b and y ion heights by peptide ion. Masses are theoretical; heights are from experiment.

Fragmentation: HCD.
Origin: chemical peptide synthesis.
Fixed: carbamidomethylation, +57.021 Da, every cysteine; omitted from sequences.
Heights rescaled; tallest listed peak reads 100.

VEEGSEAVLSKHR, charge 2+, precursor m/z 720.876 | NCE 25
175.119 24 y1+
229.118 24 b2+
312.178 39 y2+
440.273 9 y3+
527.305 37 y4+
542.299 32 y10++
606.820 100 y11++
640.389 51 y5+
671.341 24 y12++
702.294 20 b7+
739.457 26 y6+
801.362 20 b8+
810.494 45 y7+
939.537 22 y8+
1026.569 9 y9+
1083.591 22 y10+
1212.633 25 y11+

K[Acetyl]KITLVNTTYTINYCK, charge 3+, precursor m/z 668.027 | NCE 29
147.113 13 y1+
299.208 17 b2+
307.143 35 y2+
363.250 6 b6++
412.292 10 b3+
420.271 14 b7++
470.207 26 y3+
470.795 11 b8++
481.226 7 y7++
513.340 12 b4+
584.250 53 y4+
626.424 44 b5+
697.334 47 y5+
725.492 60 b6+
798.381 100 y6+
839.535 24 b7+
940.583 5 b8+
961.445 93 y7+
1041.630 8 b9+
1062.492 37 y8+
1163.540 13 y9+
1277.583 9 y10+

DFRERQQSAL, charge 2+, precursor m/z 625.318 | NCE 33
132.102 3 y1+
203.139 3 y2+
263.103 1 b2+
416.707 3 b6++
419.204 1 b3+
480.736 1 b7++
494.270 2 y8++
524.252 2 b8++
546.288 1 y5+
548.246 2 b4+
559.771 3 b9++
567.804 100 y9++
702.389 3 y6+
831.432 2 y7+

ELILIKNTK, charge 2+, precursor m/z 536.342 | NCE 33
147.113 11 y1+
243.134 80 b2+
248.160 7 y2+
302.195 2 y5++
356.218 26 b3+
358.737 17 y6++
362.203 37 y3+
415.279 27 y7++
469.302 12 b4+
471.821 7 y8++
490.298 57 y4+
582.386 7 b5+
603.382 75 y5+
716.466 100 y6+
824.524 1 b7+
829.551 50 y7+
925.572 2 b8+
942.635 2 y8+

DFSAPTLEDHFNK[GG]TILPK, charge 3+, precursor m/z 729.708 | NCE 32
147.113 11 y1+
244.166 100 y2+
263.103 40 b2+
350.135 19 b3+
357.250 22 y3+
571.381 4 y5+
606.348 5 y9++
663.862 3 y10++
728.383 7 y11++
784.925 14 y12++
835.449 12 y13++
883.975 62 y14++
919.494 13 y15++
927.562 6 y7+
963.010 25 y16++
972.479 4 b16++
1074.631 8 y8+
1211.690 7 y9+
1326.716 7 y10+
1455.759 3 y11+

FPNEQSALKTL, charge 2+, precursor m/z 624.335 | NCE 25
132.102 5 y1+
233.150 69 y2+
245.128 15 b2+
359.171 7 b3+
361.245 36 y3+
474.329 7 y4+
488.214 10 b4+
502.275 3 y9++
508.264 8 b9++
545.366 4 y5+
550.801 100 y10++
558.788 92 b10++
632.398 12 y6+
703.305 4 b6+
760.456 10 y7+
774.342 13 b7+
887.426 50 b8+
889.499 8 y8+
1003.542 24 y9+
1015.521 40 b9+
1100.595 7 y10+

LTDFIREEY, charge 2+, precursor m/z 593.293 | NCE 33
182.081 15 y1+
215.139 28 b2+
330.166 12 b3+
428.714 1 y6++
477.234 3 b4+
596.267 27 y4+
709.352 31 y5+
746.420 2 b6+
856.420 56 y6+
875.462 2 b7+
971.447 100 y7+
1004.505 6 b8+
1072.495 49 y8+